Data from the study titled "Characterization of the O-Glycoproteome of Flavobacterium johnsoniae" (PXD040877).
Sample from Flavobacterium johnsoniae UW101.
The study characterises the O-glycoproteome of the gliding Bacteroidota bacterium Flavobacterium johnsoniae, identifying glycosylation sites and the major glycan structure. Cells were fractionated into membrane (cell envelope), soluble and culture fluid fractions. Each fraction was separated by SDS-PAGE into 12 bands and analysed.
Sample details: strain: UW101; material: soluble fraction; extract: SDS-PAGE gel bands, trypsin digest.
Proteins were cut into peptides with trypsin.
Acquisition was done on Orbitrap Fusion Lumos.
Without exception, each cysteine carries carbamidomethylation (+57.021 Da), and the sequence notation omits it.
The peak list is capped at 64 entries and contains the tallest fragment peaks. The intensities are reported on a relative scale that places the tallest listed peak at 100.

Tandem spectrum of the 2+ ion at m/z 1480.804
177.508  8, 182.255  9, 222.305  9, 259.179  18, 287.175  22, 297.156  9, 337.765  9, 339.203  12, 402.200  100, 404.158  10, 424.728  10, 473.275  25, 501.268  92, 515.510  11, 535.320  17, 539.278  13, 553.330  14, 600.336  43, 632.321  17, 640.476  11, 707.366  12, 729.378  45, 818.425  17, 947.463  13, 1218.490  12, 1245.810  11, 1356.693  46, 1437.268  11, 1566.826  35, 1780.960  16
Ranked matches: {"[+26.0157]-FLDVVEPALGITLPIPAQIESVINEEK": "low"}
Observed mass: 2959.593 Da
Labelled peaks: {"a2+": 259.179, "b2+": 287.175, "internal-PAQ": 297.156, "internal-PALG": 339.203, "b3+": 402.200, "a4+": 473.275, "b4+": 501.268, "internal-PAQIE": 539.278, "internal-PALGIT": 553.330, "b5+": 600.336, "y5+": 632.321, "b6+": 729.378, "y7+": 818.425, "y8+": 947.463, "y12+": 1356.693, "y14+": 1566.826, "y16+": 1780.960}